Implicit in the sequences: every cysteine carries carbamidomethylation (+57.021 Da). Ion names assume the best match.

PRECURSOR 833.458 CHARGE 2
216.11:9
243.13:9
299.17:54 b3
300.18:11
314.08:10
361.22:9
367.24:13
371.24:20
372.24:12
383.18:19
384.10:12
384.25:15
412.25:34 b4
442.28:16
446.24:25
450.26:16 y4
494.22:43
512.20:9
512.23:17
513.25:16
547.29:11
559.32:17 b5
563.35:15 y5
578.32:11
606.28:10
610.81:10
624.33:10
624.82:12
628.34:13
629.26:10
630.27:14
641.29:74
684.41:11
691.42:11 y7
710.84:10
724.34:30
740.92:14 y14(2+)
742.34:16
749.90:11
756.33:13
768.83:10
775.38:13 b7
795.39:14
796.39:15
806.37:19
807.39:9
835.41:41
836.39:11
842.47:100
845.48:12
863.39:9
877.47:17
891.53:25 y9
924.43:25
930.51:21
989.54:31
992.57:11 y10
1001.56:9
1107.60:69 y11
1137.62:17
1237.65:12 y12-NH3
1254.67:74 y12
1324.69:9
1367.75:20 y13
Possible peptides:
- ANIIFN(deam)TSLGAIFGVK, probability 99%
Calculated monoisotopic mass: 1664.9138 Da; Cleavages seen: 9 of 15; Measured neutral mass: 1664.901 Da

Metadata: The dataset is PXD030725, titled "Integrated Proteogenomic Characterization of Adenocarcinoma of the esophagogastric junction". This one is from Homo sapiens. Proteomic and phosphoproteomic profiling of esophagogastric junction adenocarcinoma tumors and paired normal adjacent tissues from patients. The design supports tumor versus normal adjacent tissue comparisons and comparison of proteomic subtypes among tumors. Recorded for this sample: material: esophagogastric junction tissue. Proteolytic enzyme: trypsin. Instrument: autoflex.